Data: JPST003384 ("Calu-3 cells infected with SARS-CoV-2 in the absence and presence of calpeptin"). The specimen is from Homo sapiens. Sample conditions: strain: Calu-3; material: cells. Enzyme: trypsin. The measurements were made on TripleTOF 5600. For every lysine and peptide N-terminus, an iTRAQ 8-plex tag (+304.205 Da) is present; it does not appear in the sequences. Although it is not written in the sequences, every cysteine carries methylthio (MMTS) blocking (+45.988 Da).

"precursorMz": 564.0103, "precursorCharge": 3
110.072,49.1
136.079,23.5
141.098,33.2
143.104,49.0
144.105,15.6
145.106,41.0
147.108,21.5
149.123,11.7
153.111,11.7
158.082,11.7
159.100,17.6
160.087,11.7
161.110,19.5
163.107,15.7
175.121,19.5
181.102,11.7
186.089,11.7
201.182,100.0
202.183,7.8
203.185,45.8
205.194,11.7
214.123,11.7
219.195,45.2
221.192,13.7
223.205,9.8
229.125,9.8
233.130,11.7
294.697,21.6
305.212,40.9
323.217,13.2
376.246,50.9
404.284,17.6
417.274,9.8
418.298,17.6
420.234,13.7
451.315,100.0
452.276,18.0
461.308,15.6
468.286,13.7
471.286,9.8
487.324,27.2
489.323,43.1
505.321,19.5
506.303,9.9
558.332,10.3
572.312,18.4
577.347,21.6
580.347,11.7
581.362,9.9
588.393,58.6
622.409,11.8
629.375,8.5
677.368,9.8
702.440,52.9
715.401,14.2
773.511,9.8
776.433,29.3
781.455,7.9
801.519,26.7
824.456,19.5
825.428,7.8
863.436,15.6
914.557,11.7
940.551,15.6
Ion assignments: 451.315 y1 +K, 776.433 y4 +GMH, 376.246 b1 +A, 489.323 b2 +I, 588.393 b3 +V, 702.440 b4 +N, 801.519 b5 +V, 773.511 a5, 558.332 parent-NH3+++, 110.072 H immonium, 305.212 whole tag
Peptide: AIVNVIGMHK 90%
Modified residues: only the fixed ones
Mass error: -7.7 ppm
Matched intensity: 32%
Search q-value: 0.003
Protein's organism: Homo sapiens
Neutral mass: 1689.009 Da